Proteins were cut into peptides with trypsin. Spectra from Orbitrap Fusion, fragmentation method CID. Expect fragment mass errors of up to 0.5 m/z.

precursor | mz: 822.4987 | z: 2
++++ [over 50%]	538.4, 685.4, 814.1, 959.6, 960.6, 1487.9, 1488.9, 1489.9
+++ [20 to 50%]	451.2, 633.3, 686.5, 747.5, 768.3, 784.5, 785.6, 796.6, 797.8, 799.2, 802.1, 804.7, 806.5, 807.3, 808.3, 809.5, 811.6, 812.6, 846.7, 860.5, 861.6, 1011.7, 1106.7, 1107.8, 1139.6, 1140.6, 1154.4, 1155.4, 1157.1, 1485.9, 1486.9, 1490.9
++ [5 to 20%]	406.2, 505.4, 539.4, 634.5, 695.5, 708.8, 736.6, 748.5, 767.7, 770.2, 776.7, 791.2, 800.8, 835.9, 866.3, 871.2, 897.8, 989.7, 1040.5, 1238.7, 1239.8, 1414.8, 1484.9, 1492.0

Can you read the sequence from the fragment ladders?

Precursor neutral mass is 1642.983 Da (m/z 822.4987, charge state 2+).

y series, reading in from the C-terminus, initial value water plus a proton (19.018):
y1 451.2: +432.2 = K(+304.21)
y2 538.4: +87.2 = S
y3 685.4: +147.0 = F
y4 784.5: +99.1 = V
y6 1011.7: +227.2 = perhaps A + R, or L/I + N, or Q + V (order unknown)
y7 1139.6: +127.9 = Q
y8 1238.7: +99.1 = V
Step from the final y ion to the whole peptide (MH+): 405.3 = T with the terminal +304.21

Stepping through the b ions from the N-terminus, beginning from a proton (1.007):
b1 406.2: +405.2 = T with the terminal +304.21
b2 505.4: +99.2 = V
b3 633.3: +127.9 = Q
b4 747.5: +114.2 = N
b5 860.5: +113.0 = L/I
b6 959.6: +99.1 = V
b7 1106.7: +147.1 = F
Gap between the last b ion and the whole peptide (MH+, less water): 519.3 = perhaps K(+304.21) + S (order unknown)

[TMTpro]-TVQNLVFSK[TMTpro] matches; calculated mass 1642.990 Da. The steps do not tell L from I, so the letters chosen there are not shown by the ladders.

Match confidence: 99%
Peak identities: 406.2 (b1); 451.2 (y1); 505.4 (b2); 538.4 (y2); 539.4 (y2 M+1); 633.3 (b3); 634.5 (b3 M+1); 685.4 (y3); 686.5 (y3 M+1); 747.5 (b4); 748.5 (b4 M+1); 784.5 (y4); 785.6 (y4 M+1); 860.5 (b5); 861.6 (b5 M+1); 959.6 (b6); 960.6 (b6 M+1); 1011.7 (y6); 1106.7 (b7); 1139.6 (y7); 1238.7 (y8)